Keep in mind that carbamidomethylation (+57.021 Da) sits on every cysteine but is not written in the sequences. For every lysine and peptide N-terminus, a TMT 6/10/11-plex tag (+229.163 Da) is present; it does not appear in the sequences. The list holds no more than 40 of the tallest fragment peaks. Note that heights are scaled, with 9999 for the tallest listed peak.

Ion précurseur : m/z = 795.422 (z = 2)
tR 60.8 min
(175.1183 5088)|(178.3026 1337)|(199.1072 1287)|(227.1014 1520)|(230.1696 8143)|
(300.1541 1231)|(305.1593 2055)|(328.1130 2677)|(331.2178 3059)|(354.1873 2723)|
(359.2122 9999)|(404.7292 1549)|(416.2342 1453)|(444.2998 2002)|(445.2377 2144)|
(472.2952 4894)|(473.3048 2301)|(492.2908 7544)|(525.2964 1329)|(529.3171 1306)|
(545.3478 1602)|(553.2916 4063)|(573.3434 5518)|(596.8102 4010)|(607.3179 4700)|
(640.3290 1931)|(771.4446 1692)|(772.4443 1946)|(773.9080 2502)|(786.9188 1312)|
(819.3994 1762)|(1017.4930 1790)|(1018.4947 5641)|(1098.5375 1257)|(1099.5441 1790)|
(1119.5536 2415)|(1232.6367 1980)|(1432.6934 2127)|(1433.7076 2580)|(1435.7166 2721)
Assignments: {"y1": 175.1183, "internal TP": 199.1072, "intact tag": 230.1696, "internal TPT": 300.1541, "y2-NH3": 305.1593, "internal PDD": 328.1130, "a1": 331.2178, "b1": 359.2122, "a2": 444.2998, "b2": 472.2952, "y4": 492.2908, "a3": 545.3478, "b3": 573.3434, "y5": 607.3179, "b5": 771.4446, "y7": 819.3994, "y9": 1017.4930, "b8": 1098.5375}
Best match: ELTPTPDDAVFR
Certainty: secure, 99%
Modified residues: only the fixed ones
Molecular formula: C68[13C]4H113N16[15N]O23
Explained intensity: 57%
Bond coverage: 7 of 11
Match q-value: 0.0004
Precursor neutral mass: 1588.829 Da

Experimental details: Species in the dataset: Homo sapiens and Mus musculus. Sample details: method: TMT isobaric labelling, high pH reversed-phase fractionation, nanoLC-MS/MS DDA; fraction: fraction 7. Digestion was done with trypsin. Fragment ions were generated by HCD.